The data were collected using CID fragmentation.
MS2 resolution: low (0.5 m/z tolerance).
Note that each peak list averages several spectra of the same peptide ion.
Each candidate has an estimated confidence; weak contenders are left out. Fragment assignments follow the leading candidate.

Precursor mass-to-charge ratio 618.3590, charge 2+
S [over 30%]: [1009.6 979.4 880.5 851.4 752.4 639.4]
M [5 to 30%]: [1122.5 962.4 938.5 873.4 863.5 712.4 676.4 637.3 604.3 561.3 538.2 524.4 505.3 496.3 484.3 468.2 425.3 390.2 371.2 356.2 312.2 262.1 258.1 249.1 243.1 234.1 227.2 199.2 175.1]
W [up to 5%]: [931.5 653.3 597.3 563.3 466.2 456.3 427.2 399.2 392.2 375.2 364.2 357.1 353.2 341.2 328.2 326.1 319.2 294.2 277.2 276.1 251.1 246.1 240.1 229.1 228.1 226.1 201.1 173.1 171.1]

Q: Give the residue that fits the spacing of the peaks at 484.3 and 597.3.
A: A residue mass of 113.1, that of leucine or isoleucine (L/I), matches the observed gap of 113.0.

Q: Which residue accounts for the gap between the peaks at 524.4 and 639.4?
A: Gap 115.0: aspartate (D), residue mass 115.0.

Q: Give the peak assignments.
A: 175.1 (y1), 312.2 (y2), 425.3 (y3), 524.4 (y4), 639.4 (y5), 752.4 (y6), 880.5 (y7), 1009.6 (y8), 505.3 (y8^2+), 1122.5 (y9), 227.2 (b2), 356.2 (b3), 484.3 (b4), 597.3 (b5), 712.4 (b6), 294.2 (y2-H2O), 863.5 (y7-NH3), 496.3 (y8-H2O^2+), 466.2 (b4-H2O), 199.2 (a2), 328.2 (a3), 456.3 (a4)

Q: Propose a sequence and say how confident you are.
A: ILEQIDVIHR
Chance of being right: 0.99

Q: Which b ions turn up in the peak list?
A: b2, b3, b4, b5 and b6.

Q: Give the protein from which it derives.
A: Dipeptidase 1 (Dpep1, P31430), residues 98 to 107.